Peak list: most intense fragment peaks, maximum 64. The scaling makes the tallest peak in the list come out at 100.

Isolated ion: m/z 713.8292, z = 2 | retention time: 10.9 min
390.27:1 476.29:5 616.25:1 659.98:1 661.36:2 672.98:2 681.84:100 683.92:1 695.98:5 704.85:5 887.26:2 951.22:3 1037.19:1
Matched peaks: precursor-H2O^2 = 704.85 | y8 = 951.22 | y3 = 390.27
Candidates, best first:
1) (tmt)-MDM(ox)TSPEQSR, fairly confident
Molecular formula: C53[13C]4H96N15[15N]O22S2
Theoretical neutral mass: 1425.6431 Da
Backbone bonds with an ion: 2 of 9
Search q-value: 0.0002
Neutral mass: 1425.644 Da
Order not fixed by the main ion series: M1-D2, M3-E7, Q8-R10

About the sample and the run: The sample was prepared from Homo sapiens. Sample conditions: run type: fraction series; material: hiPSC-derived pancreatic endocrine cells and adult pancreatic islets (mixed in TMT pool); extract: basic pH reversed-phase peptide fraction. Digestion enzyme: trypsin. MS instrument: Orbitrap Fusion | fragmentation: CID. The fragment scans are low resolution (about ±0.5 m/z).